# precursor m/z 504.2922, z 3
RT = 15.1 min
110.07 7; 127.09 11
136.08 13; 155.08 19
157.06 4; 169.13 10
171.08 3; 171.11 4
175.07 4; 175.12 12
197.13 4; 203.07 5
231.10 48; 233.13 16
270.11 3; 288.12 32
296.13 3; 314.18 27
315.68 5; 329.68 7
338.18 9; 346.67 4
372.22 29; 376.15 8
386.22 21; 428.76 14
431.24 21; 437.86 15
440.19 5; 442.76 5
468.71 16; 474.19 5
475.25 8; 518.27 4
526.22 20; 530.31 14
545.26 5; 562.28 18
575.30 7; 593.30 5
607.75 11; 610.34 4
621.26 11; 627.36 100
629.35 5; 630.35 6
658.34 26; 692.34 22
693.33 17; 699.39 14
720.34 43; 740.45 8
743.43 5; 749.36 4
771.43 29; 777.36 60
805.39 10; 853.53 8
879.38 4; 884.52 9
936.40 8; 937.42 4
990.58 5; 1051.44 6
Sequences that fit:
1. LGVNHHLIPVNAAR, 90%
PTMs: none
Calculated mass: 1509.8528 Da
Matched intensity: 37%
Bonds covered: 9 of 13
From protein: Catalase (C3Y92_04790, A0A4P6HIF8)
Position in protein: 344-357
Observed mass: 1509.855 Da
Residues the ladder does not order: V3-H5, N11-A13
Explained peaks:
H immonium 110.07
b2 171.11
y1 175.12
y6^2+ 314.18
b6^2+ 329.68
b7^2+ 386.22
y4 431.24
b8^2+ 442.76
y5 530.31
y6-NH3 610.34
y6 627.36
a6 630.35
b6 658.34
y13^2+ 699.39
y7 740.45
a7 743.43
b7 771.43
y8 853.53
b8 884.52
y9 990.58
Further peaks fit a co-eluting peptide: SDDRFVGPD, 2+, precursor 504.23. Ions: b2 203.07, y2 231.10, y3 288.12, b4 474.19, b6 720.34, b7 777.36, y7 805.39

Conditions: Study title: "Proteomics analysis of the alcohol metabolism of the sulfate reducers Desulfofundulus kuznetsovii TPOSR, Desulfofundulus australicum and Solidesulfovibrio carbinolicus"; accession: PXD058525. Experimental condition: material: cells; genotype: wild type; treatment: electron donor: ethanol; dose: 20 mM; medium: sulfate basal medium with cobalt and vitamin B12; time: mid-exponential phase. Cleavage enzyme: trypsin. Mass spectrometer: Orbitrap Exploris 480. Fragmentation method: HCD.